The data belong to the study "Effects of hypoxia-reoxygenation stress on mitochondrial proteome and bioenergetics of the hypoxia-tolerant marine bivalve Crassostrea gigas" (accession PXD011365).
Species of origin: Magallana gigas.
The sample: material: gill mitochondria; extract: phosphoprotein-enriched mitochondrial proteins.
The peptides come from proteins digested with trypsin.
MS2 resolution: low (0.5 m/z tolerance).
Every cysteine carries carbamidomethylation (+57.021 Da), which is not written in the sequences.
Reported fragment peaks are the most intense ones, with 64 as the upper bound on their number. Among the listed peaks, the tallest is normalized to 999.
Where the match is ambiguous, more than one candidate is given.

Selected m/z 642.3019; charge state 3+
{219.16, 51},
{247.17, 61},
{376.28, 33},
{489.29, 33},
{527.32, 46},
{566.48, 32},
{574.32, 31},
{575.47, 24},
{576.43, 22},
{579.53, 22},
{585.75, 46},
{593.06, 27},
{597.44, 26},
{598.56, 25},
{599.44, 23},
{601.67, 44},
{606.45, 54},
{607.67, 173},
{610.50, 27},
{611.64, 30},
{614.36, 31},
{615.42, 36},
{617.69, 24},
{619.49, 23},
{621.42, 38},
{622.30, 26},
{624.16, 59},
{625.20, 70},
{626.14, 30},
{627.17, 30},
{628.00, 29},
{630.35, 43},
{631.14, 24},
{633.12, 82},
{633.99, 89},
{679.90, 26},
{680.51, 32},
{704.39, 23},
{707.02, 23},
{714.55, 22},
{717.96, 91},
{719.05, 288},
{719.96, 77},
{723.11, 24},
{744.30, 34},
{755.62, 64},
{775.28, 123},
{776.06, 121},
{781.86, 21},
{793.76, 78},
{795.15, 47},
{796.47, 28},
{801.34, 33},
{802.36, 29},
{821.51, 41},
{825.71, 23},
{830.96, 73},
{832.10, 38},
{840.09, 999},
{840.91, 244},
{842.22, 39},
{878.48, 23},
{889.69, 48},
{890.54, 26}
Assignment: FVELFSAACDGMVDHVK
Certainty: near certain
PTMs: only the fixed ones
Chemical formula: C85H129N21O26S2
Precursor error: -1.1 ppm
Intensity explained: 38%
Backbone bonds with an ion: 4 of 16
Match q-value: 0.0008
Order not shown by the fragments: F1-V2, F5-M12, V13-K17
Peak identities: 219.16 a_2, 247.17 b_2, 376.28 b_3, 489.29 b_4, 597.44 y_5, 719.05 y_13(2+), 775.28 y_14(2+), 840.09 y_15(2+)